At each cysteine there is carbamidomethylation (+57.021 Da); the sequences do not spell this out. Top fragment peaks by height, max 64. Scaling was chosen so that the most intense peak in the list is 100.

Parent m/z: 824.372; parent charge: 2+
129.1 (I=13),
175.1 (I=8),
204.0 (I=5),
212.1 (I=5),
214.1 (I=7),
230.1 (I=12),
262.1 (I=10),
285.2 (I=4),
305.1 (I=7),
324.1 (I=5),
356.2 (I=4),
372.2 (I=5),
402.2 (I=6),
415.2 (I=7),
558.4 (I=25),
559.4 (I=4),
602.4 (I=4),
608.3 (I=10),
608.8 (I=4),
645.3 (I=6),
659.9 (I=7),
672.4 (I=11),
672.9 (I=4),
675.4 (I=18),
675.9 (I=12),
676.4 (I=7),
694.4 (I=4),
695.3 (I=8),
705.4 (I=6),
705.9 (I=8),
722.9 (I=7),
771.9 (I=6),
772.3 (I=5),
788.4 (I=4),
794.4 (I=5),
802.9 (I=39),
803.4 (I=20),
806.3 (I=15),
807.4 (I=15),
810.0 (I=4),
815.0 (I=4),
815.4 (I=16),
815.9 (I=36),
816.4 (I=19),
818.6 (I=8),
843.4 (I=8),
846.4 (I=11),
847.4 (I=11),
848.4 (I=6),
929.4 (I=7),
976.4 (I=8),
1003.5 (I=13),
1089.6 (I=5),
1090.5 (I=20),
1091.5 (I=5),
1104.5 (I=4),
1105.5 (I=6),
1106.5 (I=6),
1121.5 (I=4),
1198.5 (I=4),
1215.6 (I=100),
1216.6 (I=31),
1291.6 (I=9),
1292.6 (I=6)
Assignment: [+43.0058]-CTKPDCPFTHVSR, probability 90%
Modified residues: carbamylation on the N-terminus
Chemical formula: C68H106N22O22S2
Intensity explained: 35%
Bond coverage: 7 of 12
Protein: Zinc finger CCCH domain-containing protein 14 (ZC3H14, Q6PJT7)
Organism: Homo sapiens
Order not fixed by the main ion series: P4-D5, P7-V11
Peaks accounted for: 1215.6 [y_10], 1216.6 [y_10 M+1], 815.4 [parent-H2O(2+)], 1003.5 [y_8], 672.4 [y_11(2+)], 608.3 [y_10(2+)], 262.1 [y_2], 843.4 [y_7], 175.1 [y_1], 415.2 [b_3-H2O], 722.9 [y_12(2+)], 305.1 [b_2], 645.3 [b_5], 204.0 [b_1], 788.4 [b_6-NH3], 1198.5 [y_10-NH3]

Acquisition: The sample comes from Homo sapiens. Proteins were subjected to digestion with trypsin. Peptides were fragmented with HCD and the spectra were recorded on Orbitrap Fusion Lumos. The fragment scans are low resolution (about ±0.5 m/z).